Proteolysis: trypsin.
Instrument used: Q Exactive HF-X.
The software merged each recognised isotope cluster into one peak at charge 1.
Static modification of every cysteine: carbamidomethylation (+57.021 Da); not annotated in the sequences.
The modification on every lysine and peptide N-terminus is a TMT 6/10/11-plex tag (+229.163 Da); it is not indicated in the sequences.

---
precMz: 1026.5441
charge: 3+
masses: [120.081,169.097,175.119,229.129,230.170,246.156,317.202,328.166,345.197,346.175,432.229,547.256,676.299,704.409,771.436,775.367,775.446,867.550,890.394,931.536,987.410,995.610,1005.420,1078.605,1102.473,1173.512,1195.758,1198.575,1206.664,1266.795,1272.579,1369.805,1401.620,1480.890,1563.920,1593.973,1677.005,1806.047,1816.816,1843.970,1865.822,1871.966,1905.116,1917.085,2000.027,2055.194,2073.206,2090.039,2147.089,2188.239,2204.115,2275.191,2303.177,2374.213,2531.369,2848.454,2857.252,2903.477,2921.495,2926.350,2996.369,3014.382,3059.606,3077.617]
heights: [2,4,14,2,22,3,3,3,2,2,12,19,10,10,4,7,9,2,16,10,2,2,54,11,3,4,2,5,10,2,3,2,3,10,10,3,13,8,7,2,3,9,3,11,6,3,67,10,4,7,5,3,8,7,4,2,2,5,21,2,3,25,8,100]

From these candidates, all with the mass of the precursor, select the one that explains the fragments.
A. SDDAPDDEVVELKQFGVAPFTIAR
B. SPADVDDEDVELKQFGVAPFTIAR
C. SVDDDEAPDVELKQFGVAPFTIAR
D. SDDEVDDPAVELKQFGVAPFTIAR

D
The matched b and y ions number 25 for A, 22 for B, 24 for C and 31 for D.

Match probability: 0.99
Fragment matches: y1 +R at 175.119, y2 +A at 246.156, y6 at 704.409, y7 +A at 775.446, y9 +GV at 931.536, y10 +F at 1078.605, y11 +Q at 1206.664, y12 +K at 1563.920, y13 +L at 1677.005, y14 +E at 1806.047, y15 +V at 1905.116, y17 +PA at 2073.206, y18 +D at 2188.239, y21 +EVD at 2531.369, b1 +S at 317.202, b2 +D at 432.229, b3 +D at 547.256, b4 +E at 676.299, b5 +V at 775.367, b6 +D at 890.394, b7 +D at 1005.420, b8 +P at 1102.473, b9 +A at 1173.512, b10 +V at 1272.579, b11 +E at 1401.620, b13 +LK at 1871.966, b14 +Q at 2000.027, b15 +F at 2147.089, b16 +G at 2204.115, b17 +V at 2303.177, b18 +A at 2374.213, y2-NH3 at 229.129, y17-H2O at 2055.194, b7-H2O at 987.410, a13 at 1843.970, a17 at 2275.191, prec at 3077.617, internal PA at 169.097, internal PFT-H2O at 328.166, internal PFT at 346.175, internal PAVELK at 867.550, immonium F at 120.081, intact tag at 230.170